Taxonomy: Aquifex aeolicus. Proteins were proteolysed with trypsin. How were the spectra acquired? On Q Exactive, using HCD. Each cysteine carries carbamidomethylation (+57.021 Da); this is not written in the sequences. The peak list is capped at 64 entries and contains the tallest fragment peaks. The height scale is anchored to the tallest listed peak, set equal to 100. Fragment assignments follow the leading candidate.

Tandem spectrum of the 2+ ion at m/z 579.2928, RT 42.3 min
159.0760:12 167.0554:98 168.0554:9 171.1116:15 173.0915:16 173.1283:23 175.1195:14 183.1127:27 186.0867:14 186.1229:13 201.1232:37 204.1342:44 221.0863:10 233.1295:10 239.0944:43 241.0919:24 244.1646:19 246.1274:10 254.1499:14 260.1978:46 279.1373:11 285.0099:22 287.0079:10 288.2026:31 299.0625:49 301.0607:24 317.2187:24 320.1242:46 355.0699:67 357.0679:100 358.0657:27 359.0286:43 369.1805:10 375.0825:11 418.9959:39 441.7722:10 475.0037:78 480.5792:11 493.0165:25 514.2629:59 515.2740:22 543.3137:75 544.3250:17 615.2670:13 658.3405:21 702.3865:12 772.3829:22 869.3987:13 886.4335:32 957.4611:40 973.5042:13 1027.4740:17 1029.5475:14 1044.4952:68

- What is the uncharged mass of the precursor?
  The m/z less the proton mass (1.00728), all multiplied by 2, is 1156.571 Da.

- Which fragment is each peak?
  * 173.1283 = a2
* 183.1127 = b2-H2O
* 186.1229 = y2-H2O
* 201.1232 = b2
* 204.1342 = y2
* 244.1646 = a3
* 254.1499 = b3-H2O
* 317.2187 = y3
* 369.1805 = b4-NH3
* 543.3137 = y5
* 615.2670 = b6
* 658.3405 = y6
* 772.3829 = y7
* 869.3987 = y8-NH3
* 886.4335 = y8
* 957.4611 = y9
* 1027.4740 = y10-NH3
* 1044.4952 = y10

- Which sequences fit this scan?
  * ISANNDPEIGK (0.99)

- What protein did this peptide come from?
  Chaperonin GroEL (groEL, O67943), residues 150 to 160.

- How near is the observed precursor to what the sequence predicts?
  Calc. m/z 579.2935, error -1.2 ppm.

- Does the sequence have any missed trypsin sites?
  Missed sites: 0.